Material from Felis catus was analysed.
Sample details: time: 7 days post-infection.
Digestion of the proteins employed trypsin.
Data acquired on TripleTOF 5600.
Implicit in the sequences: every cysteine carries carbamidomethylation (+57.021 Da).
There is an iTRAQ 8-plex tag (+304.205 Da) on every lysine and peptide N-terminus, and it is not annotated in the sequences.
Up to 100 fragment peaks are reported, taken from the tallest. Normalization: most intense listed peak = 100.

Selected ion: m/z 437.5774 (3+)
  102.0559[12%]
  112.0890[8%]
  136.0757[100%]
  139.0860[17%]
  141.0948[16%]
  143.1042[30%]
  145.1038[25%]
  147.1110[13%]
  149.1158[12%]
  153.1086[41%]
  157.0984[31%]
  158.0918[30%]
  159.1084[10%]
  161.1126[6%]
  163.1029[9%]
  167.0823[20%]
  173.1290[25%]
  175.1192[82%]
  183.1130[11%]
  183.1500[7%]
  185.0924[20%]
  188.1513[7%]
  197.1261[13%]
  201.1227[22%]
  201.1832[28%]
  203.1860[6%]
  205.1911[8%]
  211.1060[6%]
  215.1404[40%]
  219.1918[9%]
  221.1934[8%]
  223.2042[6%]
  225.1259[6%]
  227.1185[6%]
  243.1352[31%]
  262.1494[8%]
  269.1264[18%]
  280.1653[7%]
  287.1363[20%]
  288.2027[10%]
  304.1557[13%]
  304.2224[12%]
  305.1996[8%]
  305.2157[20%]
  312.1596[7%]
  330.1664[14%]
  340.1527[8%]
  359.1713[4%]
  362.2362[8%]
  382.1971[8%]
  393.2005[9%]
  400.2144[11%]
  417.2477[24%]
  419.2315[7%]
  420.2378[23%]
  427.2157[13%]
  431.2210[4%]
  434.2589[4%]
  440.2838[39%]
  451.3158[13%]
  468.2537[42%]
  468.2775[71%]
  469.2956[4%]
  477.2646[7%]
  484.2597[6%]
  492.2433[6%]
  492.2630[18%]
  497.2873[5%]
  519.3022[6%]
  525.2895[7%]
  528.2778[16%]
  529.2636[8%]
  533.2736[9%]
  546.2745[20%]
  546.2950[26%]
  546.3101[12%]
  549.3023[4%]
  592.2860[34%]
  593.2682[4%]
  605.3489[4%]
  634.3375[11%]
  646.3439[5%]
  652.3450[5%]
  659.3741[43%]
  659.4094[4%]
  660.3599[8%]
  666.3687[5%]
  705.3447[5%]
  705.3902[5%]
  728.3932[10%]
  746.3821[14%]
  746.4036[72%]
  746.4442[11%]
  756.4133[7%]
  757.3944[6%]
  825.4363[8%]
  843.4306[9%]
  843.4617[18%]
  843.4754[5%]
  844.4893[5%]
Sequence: YPSLELER [0.99]
Modifications: only the fixed ones
Elemental formula: C52[13C]7H95N14[15N]O18
Calculated monoisotopic mass: 1309.7185 Da
Error: -6.2 ppm
Intensity explained: 38%
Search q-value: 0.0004
From protein: Heterochromatin protein 1-binding protein 3 (HP1BP3, A0ABI8A7Z1)
Species: Felis catus
Precursor neutral mass: 1309.710 Da
Order not shown by the fragments: L6-E7
Peaks accounted for: 136.08 (immonium Y); 175.12 (y1); 746.40 (y6); 468.28 (b1); 659.37 (y5); 440.28 (a1); 158.09 (y1-NH3); 546.30 (y4); 417.25 (y3); 287.14 (y2-NH3); 305.22 (whole tag); 843.46 (y7); 528.28 (y4-H2O); 330.17 (int(SLE)); 102.06 (immonium E); 400.21 (y3-NH3); 728.39 (y6-H2O); 529.26 (y4-NH3)